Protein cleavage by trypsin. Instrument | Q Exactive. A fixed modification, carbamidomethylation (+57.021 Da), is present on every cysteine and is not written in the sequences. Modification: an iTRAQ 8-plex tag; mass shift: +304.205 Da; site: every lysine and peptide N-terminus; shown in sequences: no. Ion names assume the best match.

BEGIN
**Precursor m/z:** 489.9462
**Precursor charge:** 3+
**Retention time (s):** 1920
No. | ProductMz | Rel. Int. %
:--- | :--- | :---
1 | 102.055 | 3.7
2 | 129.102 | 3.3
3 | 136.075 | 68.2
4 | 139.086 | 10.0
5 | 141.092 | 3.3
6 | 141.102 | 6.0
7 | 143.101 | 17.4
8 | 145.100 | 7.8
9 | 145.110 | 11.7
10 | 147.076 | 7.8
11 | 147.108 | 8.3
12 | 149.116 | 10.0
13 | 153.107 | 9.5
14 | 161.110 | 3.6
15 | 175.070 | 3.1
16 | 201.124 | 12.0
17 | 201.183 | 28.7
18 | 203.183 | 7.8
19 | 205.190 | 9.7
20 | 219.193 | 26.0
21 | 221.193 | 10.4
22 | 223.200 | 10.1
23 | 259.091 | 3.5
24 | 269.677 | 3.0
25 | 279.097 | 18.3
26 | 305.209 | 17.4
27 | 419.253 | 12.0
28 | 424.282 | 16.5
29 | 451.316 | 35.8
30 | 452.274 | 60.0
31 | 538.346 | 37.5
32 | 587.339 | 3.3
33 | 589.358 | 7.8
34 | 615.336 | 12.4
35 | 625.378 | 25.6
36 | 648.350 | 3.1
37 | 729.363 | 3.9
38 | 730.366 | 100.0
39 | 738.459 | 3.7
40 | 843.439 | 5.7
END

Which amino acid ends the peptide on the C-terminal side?
Lysine, i.e. K.

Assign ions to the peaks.
  136.075 immonium Y
  147.076 internal-SS-CO
  175.070 internal-SS
  201.124 internal-LS
  269.677 y2 2+
  279.097 internal-YD
  305.209 intact tag
  424.282 a1
  451.316 y1
  452.274 b1
  538.346 y2
  587.339 a2
  615.336 b2
  625.378 y3
  730.366 b3
  738.459 y4
  843.439 b4

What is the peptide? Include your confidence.
1) FYDLSSK [very high]

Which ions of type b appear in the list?
b1, b2, b3 and b4.

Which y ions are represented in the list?
y1, y2, y3 and y4.

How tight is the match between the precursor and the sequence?
Against the calculated m/z of 489.9483, the error is -4.3 ppm.

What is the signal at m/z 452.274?
Assignment for m/z 452.274: b1, i.e. the first residue (F), charge 1+.